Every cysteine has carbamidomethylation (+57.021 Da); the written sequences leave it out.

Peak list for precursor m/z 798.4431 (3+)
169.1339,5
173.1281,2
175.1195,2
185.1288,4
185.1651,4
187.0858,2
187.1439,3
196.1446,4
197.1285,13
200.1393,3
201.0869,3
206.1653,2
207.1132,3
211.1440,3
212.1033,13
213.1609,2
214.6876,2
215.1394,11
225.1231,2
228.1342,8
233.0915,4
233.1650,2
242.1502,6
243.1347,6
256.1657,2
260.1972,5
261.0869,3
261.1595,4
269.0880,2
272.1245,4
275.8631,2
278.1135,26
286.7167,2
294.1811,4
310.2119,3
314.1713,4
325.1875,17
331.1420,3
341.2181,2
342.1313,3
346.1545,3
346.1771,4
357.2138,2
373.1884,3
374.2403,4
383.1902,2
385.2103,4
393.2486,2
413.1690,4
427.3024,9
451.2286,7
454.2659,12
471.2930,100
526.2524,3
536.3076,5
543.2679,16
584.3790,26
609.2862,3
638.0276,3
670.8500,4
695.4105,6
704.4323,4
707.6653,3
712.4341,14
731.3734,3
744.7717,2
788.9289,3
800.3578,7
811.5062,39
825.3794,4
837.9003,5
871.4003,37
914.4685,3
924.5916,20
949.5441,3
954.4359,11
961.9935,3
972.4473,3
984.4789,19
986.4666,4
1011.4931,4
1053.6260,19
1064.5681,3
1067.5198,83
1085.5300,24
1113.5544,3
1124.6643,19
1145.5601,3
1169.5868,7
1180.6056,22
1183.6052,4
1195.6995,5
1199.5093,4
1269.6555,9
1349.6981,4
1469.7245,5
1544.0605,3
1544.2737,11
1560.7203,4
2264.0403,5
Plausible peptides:
1. IGCKPEDAITLAAEIVQLPNLK - very strong, 99%
Mods: only the fixed ones
Calculated monoisotopic mass: 2392.3036 Da
Share of listed intensity explained: 74%
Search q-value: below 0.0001
Source protein: Alanine racemase (alr, A0A0B7GU37)
Precursor neutral mass: 2392.307 Da
Order not fixed by the main ion series: I1-C3, K4-D7, L21-K22
Marked peaks: 185.13 -> int(AI), 185.17 -> int(IV-CO), 187.14 -> int(IT-CO), 197.13 -> int(IT-H2O), 200.14 -> int(VQ-CO), 201.09 -> int(AE), 211.14 -> int(LP), 212.10 -> int(PN), 213.16 -> int(IV), 215.14 -> int(IT), 225.12 -> int(EI-H2O), 228.13 -> int(VQ), 242.15 -> int(QL), 243.13 -> int(EI), 256.17 -> int(LAA), 260.20 -> y2, 272.12 -> int(AAE), 314.17 -> int(AEI), 325.19 -> int(LPN), 331.14 -> b3, 341.22 -> int(IVQ), 342.13 -> int(PED), 346.15 -> int(GCK), 357.21 -> y3-NH3, 374.24 -> y3, 385.21 -> int(LAAE), 413.17 -> int(PEDA), 454.27 -> y4-NH3, 471.29 -> y4, 526.25 -> int(PEDAI), 543.27 -> b10++, 584.38 -> y5, 670.85 -> b13++, 695.41 -> y6-NH3, 712.43 -> y6, 800.36 -> b7, 811.51 -> y7, 871.40 -> b8, 924.59 -> y8, 984.48 -> b9, 1053.63 -> y9, 1067.52 -> b10-H2O, 1085.53 -> b10, 1124.66 -> y10, 1180.61 -> b11-H2O, 1195.70 -> y11, 1269.66 -> b12, 1469.72 -> b14

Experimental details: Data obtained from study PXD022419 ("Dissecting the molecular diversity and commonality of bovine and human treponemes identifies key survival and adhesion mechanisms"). Sample conditions: organism: Treponema phagedenis; material: cell pellet. For digestion, trypsin was used. Measured on Q Exactive.